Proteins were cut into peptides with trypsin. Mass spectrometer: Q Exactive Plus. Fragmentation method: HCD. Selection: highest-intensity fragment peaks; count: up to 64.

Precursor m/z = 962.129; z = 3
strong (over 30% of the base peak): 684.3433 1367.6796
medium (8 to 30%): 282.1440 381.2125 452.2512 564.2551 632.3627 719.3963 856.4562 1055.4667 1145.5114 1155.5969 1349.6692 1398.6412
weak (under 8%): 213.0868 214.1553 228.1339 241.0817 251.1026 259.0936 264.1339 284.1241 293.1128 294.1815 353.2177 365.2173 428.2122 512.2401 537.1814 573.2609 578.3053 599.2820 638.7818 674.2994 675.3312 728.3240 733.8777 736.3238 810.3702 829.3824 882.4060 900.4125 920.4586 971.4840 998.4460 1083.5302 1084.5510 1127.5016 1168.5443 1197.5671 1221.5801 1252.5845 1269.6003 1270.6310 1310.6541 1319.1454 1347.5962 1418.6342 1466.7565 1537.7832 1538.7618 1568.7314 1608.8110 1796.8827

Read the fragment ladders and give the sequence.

The neutral mass of the precursor (m/z 962.129, 3+) is 2883.365 Da.

From the C-terminus, the y series, with water plus one proton (19.018) as its origin:
y 632.3627: +613.3449 = an unread stretch
y 719.3963: +87.0336 = S
y 856.4562: +137.0599 = H
y 971.4840: +115.0278 = D
y 1084.5510: +113.0670 = L/I
y 1155.5969: +71.0459 = A
y 1270.6310: +115.0341 = D
y 1367.6796: +97.0486 = P
y 1466.7565: +99.0769 = V
y 1537.7832: +71.0267 = A
y 1608.8110: +71.0278 = A
y 1796.8827: +188.0717 = a gap that could be G + M, or S + T
From the final y ion to the whole peptide (MH+): 1087.49 = an unread stretch

b ions: N-terminus first, starting mass one proton (1.007):
b 282.1440: +281.1367 = an unread stretch
b 381.2125: +99.0685 = V
b 452.2512: +71.0387 = A
b 599.2820: +147.0308 = M(+15.99)
b 728.3240: +129.0420 = E
b 829.3824: +101.0584 = T
b 900.4125: +71.0301 = A
b 1145.5114: +245.0989 = a gap that could be M + N
b 1347.5962: +202.0848 = a gap that could be A + M, or T + T
b 1418.6342: +71.0380 = A

Across the two ladders, b 900.4125 to the complement of y 1796.8827: 188.08 = a gap that could be S + T
Across the two ladders, b 1145.5114 to the complement of y 1796.8827: 57.01 = G
Across the two ladders, b 1145.5114 to the complement of y 1608.8110: 131.06 = M

Putting the steps together: [gap 281.1367]VAM(+15.99)ETA[gap 188.08]GMAAVPDALDHS[gap 613.3449]. This is not a full sequence. L stands for leucine or isoleucine, which have the same mass.

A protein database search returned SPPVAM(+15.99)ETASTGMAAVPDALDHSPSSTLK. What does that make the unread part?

281.1367 = SPP (calculated 281.138)
188.08 = ST (calculated 188.080)
613.3449 = PSSTLK (calculated 613.344)
Calculated mass 2883.363 Da; observed 2883.365 Da.

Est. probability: 95%
Fragment ions:
mz,ion
632.3627,y6
719.3963,y7
856.4562,y8
971.4840,y9
1084.5510,y10
1155.5969,y11
578.3053,y11²⁺
1270.6310,y12
1367.6796,y13
684.3433,y13²⁺
1466.7565,y14
733.8777,y14²⁺
1537.7832,y15
1608.8110,y16
1796.8827,y18
1252.5845,y25²⁺
282.1440,b3
381.2125,b4
452.2512,b5
599.2820,b6
728.3240,b7
829.3824,b8
900.4125,b9
1145.5114,b12
1347.5962,b14
1418.6342,b15
1349.6692,y13-H2O
675.3312,y13-H2O²⁺
264.1339,b3-H2O
882.4060,b9-H2O
1127.5016,b12-H2O
353.2177,a4
213.0868,int PD
284.1241,int PDA
294.1815,int PPV
365.2173,int PPVA